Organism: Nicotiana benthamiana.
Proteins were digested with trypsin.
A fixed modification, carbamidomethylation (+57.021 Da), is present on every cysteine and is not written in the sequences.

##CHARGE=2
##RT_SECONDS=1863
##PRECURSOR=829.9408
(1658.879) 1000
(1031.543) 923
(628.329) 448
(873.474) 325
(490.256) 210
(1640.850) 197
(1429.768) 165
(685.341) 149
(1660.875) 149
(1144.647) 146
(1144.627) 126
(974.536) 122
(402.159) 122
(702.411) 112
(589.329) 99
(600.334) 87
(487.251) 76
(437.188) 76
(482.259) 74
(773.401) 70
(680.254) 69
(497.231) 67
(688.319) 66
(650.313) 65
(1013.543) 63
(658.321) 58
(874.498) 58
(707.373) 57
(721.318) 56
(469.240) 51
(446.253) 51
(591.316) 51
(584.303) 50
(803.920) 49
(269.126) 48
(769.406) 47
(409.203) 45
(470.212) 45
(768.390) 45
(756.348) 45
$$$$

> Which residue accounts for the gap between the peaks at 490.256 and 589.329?
Observed difference: 99.073. Matching residue: valine (V). Residue mass: 99.068.

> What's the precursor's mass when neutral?
M = (m/z − 1.00728) × 2 = 1657.867 Da.

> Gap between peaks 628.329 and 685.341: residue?
The peaks are 57.012 apart, matching glycine (G) with residue mass 57.021.

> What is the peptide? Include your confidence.
TQGDLLGTGNIVDTVR (almost certain)

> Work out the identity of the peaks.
{"y(4)": 490.256, "y(5)": 589.329, "y(6)": 702.411, "y(8)": 873.474, "y(9)": 974.536, "y(10)": 1031.543, "y(11)": 1144.627, "y(14)": 1429.768, "b(4)": 402.159, "b(6)": 628.329, "b(7)": 685.341, "y(10)-H2O": 1013.543, "b(3)-H2O": 269.126, "b(5)-H2O": 497.231, "b(8)-H2O": 768.390, "a(6)": 600.334}